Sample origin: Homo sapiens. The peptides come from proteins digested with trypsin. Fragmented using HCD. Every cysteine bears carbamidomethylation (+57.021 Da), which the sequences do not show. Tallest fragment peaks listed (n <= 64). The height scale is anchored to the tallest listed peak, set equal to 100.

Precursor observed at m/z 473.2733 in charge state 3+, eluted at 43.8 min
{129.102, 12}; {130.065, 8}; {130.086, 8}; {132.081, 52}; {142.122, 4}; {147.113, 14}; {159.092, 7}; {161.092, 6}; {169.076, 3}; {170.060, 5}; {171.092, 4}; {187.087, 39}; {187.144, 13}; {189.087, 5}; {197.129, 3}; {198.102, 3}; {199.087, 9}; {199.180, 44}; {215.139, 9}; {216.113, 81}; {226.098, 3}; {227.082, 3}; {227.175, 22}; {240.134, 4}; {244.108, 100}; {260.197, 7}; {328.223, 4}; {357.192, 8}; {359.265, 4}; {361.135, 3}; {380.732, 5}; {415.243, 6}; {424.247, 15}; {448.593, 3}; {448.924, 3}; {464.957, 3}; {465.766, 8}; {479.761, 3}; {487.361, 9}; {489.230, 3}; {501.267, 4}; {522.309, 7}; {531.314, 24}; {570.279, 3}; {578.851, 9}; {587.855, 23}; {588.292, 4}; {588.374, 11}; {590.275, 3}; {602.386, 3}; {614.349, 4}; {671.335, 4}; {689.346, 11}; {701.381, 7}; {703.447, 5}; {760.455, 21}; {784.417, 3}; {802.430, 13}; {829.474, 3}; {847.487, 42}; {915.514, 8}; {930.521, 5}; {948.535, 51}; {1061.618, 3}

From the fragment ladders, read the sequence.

The precursor, m/z 473.2733 with charge state 3+, has neutral mass 1416.798 Da.

y ladder, read from the C-terminal end, beginning with water plus a proton (19.018):
y1 147.113: +128.095 = K
y2 260.197: +113.084 = L/I
y3 359.265: +99.068 = V
y4 487.361: +128.096 = K
y5 602.386: +115.025 = D
y7 760.455: +158.069 = a gap, perhaps A + S, or G + T
y8 847.487: +87.032 = S
y9 948.535: +101.048 = T
y10 1061.618: +113.083 = L/I
Gap from the last y ion to MH+: 356.19 = a gap (residues unknown)

b ions, from the N-terminus, starting at a proton (1.007):
b2 244.108: +243.101 = a gap, perhaps D + Q, or E + N, or G + W
b3 357.192: +113.084 = L/I

Reading, N- to C-terminus: {243.101}LLTS{158.069}DKVLK (unresolved stretches are given as masses). I and L are not distinguished.

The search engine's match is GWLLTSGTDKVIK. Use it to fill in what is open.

Gap 243.101 -> GW (243.101)
Gap 158.069 -> GT (158.069)
Whole peptide: calculated 1416.798 Da, measured 1416.798.

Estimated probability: 99%
Ion assignments: 129.102 y1-H2O; 130.086 y1-NH3; 147.113 y1; 159.092 imm W; 161.092 internal TS-CO; 187.144 internal LT-CO; 189.087 internal TS; 197.129 internal LT-H2O; 199.180 internal LL-CO; 215.139 internal LT; 216.113 a2; 226.098 b2-H2O; 227.175 internal LL; 244.108 b2; 260.197 y2; 328.223 internal LLT; 357.192 b3; 359.265 y3; 361.135 internal SGTD; 380.732 y7(2+); 415.243 y8-H2O(2+); 424.247 y8(2+); 465.766 y9-H2O(2+); 487.361 y4; 522.309 y10-H2O(2+); 531.314 y10(2+); 578.851 y11-H2O(2+); 587.855 y11(2+); 602.386 y5; 760.455 y7; 829.474 y8-H2O; 847.487 y8; 930.521 y9-H2O; 948.535 y9; 1061.618 y10